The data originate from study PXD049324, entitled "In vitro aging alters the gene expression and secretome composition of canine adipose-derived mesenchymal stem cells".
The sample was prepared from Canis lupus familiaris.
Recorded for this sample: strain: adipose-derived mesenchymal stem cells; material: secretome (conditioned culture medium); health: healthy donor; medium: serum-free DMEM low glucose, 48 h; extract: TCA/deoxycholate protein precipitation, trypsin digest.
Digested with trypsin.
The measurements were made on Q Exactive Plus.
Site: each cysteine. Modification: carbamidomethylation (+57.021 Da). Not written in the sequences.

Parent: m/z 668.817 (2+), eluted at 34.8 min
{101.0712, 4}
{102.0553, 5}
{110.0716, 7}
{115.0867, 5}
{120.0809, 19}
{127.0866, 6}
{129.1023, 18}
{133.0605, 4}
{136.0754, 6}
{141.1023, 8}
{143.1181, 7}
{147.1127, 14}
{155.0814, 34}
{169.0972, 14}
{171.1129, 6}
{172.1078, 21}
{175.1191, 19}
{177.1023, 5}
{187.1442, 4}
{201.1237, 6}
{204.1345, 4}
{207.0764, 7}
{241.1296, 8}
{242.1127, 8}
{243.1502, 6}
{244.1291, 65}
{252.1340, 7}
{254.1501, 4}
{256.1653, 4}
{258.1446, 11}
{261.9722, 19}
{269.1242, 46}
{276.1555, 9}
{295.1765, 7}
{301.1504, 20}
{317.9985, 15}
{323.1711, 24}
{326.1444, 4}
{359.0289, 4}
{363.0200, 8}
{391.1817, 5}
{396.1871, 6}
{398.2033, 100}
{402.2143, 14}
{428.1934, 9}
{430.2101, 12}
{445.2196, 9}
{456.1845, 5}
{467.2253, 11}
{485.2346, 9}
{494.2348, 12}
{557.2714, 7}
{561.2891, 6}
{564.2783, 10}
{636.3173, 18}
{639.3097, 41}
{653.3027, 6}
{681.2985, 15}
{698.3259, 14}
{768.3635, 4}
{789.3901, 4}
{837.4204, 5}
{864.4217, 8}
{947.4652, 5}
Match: GFPGNPGAPGSPGPAG - 90%
Modified residues: none | Molecular formula: C59H85N17O19 | Backbone bonds with an ion: 6 of 15 | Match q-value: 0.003 | Protein: Collagen type III alpha 1 chain (COL3A1, A0A8C0MYN9) | Taxon: Canis lupus | Measured neutral mass: 1335.619 Da | Specificity: one end was not made by the enzyme
Matched peaks:
m/z 120.08: F immonium
m/z 177.10: a2
m/z 242.11: internal PGS
m/z 244.13: y3
m/z 252.13: internal PGP
m/z 269.12: internal PGN
m/z 301.15: y4
m/z 323.17: internal PGAP
m/z 326.14: internal GNPG
m/z 396.19: internal PGSPG
m/z 398.20: y5
m/z 456.18: b5-NH3
m/z 467.23: y6-H2O
m/z 485.23: y6
m/z 494.23: internal PGNPGA
m/z 639.31: y8
m/z 681.30: b8-NH3
m/z 698.33: b8
m/z 864.42: y11